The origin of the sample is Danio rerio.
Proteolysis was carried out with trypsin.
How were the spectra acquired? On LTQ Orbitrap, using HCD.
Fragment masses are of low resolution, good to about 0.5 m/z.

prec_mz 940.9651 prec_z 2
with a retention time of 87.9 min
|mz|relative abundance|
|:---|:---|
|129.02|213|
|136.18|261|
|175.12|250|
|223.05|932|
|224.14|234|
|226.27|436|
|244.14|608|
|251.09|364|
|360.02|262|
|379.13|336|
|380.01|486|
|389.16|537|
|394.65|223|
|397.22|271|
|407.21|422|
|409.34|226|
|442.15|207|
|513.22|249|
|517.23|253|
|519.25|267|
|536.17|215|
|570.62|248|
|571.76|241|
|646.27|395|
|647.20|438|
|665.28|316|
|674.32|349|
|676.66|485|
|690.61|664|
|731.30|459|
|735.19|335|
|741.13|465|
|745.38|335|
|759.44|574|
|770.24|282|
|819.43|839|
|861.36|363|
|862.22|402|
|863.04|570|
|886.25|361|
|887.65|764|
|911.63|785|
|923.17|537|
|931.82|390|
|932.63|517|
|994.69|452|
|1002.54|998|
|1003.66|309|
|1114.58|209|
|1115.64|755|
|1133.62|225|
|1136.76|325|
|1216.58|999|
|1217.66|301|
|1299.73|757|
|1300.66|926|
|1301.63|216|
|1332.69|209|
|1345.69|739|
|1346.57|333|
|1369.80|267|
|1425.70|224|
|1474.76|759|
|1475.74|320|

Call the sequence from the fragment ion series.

Precursor (2+) at m/z 940.9651: neutral mass 1879.916 Da.

y ladder from the C-terminus, baseline water + proton = 19.018:
y1 175.12: +156.10 = R
y 517.23: +342.11 = a gap (could be R + W, in either order)
y 646.27: +129.04 = E
y 759.44: +113.17 = L/I
y 887.65: +128.21 = K/Q
y 1002.54: +114.89 = D
y 1115.64: +113.10 = L/I
y 1216.58: +100.94 = T
y 1345.69: +129.11 = E
y 1474.76: +129.07 = E
MH+ minus the last y ion: 406.16 = a gap that this step does not resolve

b ions in order from the N-terminus, measured from a proton (1.007):
b2 244.14: +243.13 = a gap (could be D + K/Q, or E + N, or G + W, or R + S, in either order)
b3 407.21: +163.07 = Y
b4 536.17: +128.96 = E
b5 665.28: +129.11 = E

Combined: (243.13 Da)YEETLD(K/Q)LE(342.11 Da)R. These steps give only the mass of each gap. Each L may be isoleucine.

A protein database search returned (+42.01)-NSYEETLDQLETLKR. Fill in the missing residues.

Gap 243.13 -> (+42.01)-NS (243.086)
Gap 342.11 -> TLK (342.227)
Calculated mass 1879.916 Da; observed 1879.916 Da.

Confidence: 85%
Explained peaks: 1216.58 [y10+]; 1002.54 [y8+]; 819.43 [y13++]; 887.65 [y7+]; 1474.76 [y12+]; 1115.64 [y9+]; 1345.69 [y11+]; 244.14 [b2+]; 759.44 [y6+]; 863.04 [y14++]; 389.16 [b3-H2O+]; 647.20 [b5-H2O+]; 407.21 [b3+]; 646.27 [y5+]; 931.82 [precursor-H2O++]; 861.36 [b7-H2O+]; 379.13 [a3+]; 1346.57 [y11+ isotope]; 1475.74 [y12+ isotope]; 665.28 [b5+]; 1003.66 [y8+ isotope]; 1217.66 [y10+ isotope]; 519.25 [b4-NH3+]; 136.18 [immonium Y]; 517.23 [y4+]; 175.12 [y1+]; 536.17 [b4+]; 129.02 [a1+]